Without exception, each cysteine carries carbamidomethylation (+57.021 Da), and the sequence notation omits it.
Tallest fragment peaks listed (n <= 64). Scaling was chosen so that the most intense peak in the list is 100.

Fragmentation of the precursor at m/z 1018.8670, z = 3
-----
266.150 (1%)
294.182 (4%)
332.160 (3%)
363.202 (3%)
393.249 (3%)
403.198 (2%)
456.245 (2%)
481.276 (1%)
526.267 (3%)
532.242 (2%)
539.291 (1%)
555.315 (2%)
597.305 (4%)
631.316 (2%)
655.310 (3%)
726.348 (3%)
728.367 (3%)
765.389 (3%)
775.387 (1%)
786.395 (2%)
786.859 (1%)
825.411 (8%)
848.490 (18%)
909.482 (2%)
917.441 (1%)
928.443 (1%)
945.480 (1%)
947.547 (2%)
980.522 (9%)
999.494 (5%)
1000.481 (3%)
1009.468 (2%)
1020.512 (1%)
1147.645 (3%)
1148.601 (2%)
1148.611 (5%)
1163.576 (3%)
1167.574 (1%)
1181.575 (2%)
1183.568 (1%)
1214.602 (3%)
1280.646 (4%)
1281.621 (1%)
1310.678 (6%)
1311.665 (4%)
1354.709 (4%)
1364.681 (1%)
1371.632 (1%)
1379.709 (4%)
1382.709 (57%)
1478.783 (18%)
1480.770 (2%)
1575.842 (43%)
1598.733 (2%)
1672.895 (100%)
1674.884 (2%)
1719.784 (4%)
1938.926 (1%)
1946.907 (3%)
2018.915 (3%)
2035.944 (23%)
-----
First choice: KSPAPPPAYAPAYAPPPAYEAVPTSAVVFK (0.99)
Chemical formula: C147H216N32O39
Theoretical neutral mass: 3053.5902 Da
Error: -3.6 ppm
Matched intensity: 74%
Backbone bonds with an ion: 14 of 29
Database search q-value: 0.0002
From protein: dolichyl-phosphate-mannose--protein mannosyltransferase (SMACR_06805, A0A8S8ZM15)
Organism: Sordaria macrospora
Measured neutral mass: 3053.579 Da
Order taken from the database: K1-P5, P6-Y9, P17-Y19, E20-A21, P23-V27, F29-K30
Peak assignments:
266.150,PAP internal
294.182,y2
332.160,PAY internal
363.202,PAPP internal
393.249,y3
403.198,PAYA internal
456.245,PTSAV internal
481.276,b5
526.267,PPPAY internal
532.242,PAYEA internal
539.291,b11(2+)
555.315,PTSAVV internal
597.305,PPPAYA internal
655.310,PPPAYE internal
848.490,y8
909.482,b9
945.480,b19-H2O(2+)
947.547,y9
980.522,b10
1147.645,y11
1148.611,b12
1311.665,b13
1354.709,a14
1382.709,b14
1478.783,y14
1575.842,y15
1672.895,y16

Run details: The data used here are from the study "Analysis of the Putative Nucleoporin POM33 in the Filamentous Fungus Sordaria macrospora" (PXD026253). Derived from Sordaria macrospora. Sample details: material: mycelium; medium: biomalt maize medium (BMM), liquid; time: 3 days growth; extract: anti-TagRFP-T pulldown, in-gel tryptic digest. The enzyme used for digestion was trypsin. Acquisition instrument: Q Exactive HF. The software merged each recognised isotope cluster into one peak at charge 1.